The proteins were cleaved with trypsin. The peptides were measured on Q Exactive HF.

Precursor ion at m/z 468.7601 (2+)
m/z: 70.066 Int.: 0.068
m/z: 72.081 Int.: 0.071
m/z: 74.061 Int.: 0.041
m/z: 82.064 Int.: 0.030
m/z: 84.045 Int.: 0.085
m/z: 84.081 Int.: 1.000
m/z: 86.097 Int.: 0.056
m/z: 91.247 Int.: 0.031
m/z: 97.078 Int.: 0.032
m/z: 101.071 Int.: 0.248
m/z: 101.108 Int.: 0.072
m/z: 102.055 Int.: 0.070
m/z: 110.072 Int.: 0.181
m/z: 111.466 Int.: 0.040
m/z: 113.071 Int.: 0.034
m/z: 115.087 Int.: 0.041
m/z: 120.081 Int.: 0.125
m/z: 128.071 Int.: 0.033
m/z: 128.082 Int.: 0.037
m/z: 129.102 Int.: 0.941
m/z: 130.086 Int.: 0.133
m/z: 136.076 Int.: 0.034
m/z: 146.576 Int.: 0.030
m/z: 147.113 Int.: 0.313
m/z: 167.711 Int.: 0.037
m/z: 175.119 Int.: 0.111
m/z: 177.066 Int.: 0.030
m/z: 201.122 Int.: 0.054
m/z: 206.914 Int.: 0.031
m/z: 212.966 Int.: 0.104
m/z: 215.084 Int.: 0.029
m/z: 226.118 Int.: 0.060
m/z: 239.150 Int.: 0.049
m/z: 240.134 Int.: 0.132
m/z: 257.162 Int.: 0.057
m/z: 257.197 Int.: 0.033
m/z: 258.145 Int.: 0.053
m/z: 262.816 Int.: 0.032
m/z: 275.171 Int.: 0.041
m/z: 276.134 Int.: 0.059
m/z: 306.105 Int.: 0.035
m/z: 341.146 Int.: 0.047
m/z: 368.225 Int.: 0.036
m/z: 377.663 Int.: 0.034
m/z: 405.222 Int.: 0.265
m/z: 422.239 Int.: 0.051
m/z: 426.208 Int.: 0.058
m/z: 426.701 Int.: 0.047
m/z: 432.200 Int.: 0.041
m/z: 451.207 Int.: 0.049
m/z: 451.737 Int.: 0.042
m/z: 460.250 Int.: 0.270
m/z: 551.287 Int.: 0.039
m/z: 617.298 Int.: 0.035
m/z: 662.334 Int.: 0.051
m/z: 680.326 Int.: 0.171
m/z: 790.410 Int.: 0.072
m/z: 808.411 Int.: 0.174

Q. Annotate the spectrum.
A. 84.081 (immonium K-NH3), 129.102 (y1-H2O), 147.113 (y1), 460.250 (prec-NH3(2+)), 101.071 (immonium Q), 680.326 (y5), 130.086 (y1-NH3), 120.081 (immonium F), 84.045 (immonium E-H2O), 101.108 (a1), 790.410 (b6), 102.055 (immonium E), 257.162 (y2-H2O), 258.145 (b4(2+)), 422.239 (y3), 275.171 (y2), 551.287 (y4), 368.225 (b3-H2O), 257.197 (b2)

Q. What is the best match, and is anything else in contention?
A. KKEEFQK, probability 0.99

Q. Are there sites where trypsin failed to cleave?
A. Yes: after K1 and K2 (2 in all).

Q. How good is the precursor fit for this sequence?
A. The calculated m/z is 468.7611, so the error is -2.1 ppm.

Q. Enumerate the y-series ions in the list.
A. y1, y2, y3, y4 and y5.